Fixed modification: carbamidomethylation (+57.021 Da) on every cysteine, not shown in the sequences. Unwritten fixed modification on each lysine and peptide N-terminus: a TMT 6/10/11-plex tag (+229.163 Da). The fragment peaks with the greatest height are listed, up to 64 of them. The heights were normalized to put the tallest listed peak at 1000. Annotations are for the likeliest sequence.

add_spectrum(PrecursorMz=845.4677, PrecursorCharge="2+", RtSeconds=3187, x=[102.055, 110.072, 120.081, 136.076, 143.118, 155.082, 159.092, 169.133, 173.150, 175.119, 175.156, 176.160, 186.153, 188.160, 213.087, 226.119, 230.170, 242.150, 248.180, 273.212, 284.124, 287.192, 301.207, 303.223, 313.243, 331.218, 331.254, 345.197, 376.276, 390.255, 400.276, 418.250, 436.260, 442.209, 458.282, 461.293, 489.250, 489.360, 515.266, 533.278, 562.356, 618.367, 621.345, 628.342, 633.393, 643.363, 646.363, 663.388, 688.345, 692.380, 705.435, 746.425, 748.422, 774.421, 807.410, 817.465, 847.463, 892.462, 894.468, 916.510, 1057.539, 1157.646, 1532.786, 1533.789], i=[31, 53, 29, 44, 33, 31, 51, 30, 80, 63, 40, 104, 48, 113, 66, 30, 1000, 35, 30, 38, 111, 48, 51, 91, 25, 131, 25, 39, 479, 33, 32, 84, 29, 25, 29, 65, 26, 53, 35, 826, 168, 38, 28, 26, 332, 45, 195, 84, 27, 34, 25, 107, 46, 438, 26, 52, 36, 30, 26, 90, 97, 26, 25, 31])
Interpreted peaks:
y1 +K: 376.28
y2 +W: 562.36
y3 +A: 633.39
y4 +D: 748.42
y6 +AP: 916.51
y8 +LQ: 1157.65
b1 +T: 331.22
b2 +S: 418.25
b3 +D: 533.28
b4 +L: 646.36
b5 +Q: 774.42
b8 +APD: 1057.54
b3-18: 515.27
a1: 303.22
a2: 390.26
a4: 618.37
a5: 746.43
internal-PD: 213.09
internal-LQ: 242.15
internal-APD: 284.12
imm(W): 159.09
cleaved tag: 230.17
Call: TSDLQAPDAWK - 99%
Calculated mass: 1688.9139 Da
Mass error: +4.1 ppm
Intensity explained: 72%
Backbone bonds with an ion: 9 of 10
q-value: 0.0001
Taxon: Mus musculus

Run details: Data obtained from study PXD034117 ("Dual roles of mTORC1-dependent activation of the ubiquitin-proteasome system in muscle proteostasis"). Source organism: Mus musculus. The peptides result from digestion with trypsin. Analysis was carried out on Q Exactive HF.